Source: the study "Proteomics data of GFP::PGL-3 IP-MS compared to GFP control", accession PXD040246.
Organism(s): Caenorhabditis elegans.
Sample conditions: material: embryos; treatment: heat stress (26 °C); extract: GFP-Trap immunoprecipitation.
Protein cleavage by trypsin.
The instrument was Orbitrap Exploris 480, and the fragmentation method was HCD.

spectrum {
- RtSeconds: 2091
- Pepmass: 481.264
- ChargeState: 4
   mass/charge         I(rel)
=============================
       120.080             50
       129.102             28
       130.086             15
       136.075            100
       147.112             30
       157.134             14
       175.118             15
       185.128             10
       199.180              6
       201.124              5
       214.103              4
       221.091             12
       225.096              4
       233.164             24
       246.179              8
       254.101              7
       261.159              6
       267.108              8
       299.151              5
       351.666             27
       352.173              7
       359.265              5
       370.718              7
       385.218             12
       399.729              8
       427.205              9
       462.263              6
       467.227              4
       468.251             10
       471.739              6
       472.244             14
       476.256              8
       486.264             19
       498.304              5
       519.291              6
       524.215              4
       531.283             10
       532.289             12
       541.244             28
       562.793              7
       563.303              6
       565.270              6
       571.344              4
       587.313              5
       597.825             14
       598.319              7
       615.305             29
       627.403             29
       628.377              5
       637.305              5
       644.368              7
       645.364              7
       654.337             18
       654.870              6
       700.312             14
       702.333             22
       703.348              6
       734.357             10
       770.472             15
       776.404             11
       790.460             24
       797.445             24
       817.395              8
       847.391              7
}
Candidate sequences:
1. RIDTELASHEPQVSLVK | 0.99
Bonds covered: 8 of 16 | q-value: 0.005 | Source protein: Spectrin alpha chain (spc-1, Q21408) | Position in protein: 1770-1786 | Order not shown by the fragments: R1-D3, A7-E10, P11-S14
Fragment ions: 129.102: y1-H2O | 130.086: y1-NH3 | 147.112: y1 | 246.179: y2 | 299.151: b5-H2O^2 | 359.265: y3 | 385.218: b3 | 468.251: b4-H2O | 486.264: b4 | 587.313: a5 | 597.825: y11^2 | 615.305: b5 | 645.364: y12-H2O^2 | 770.472: y7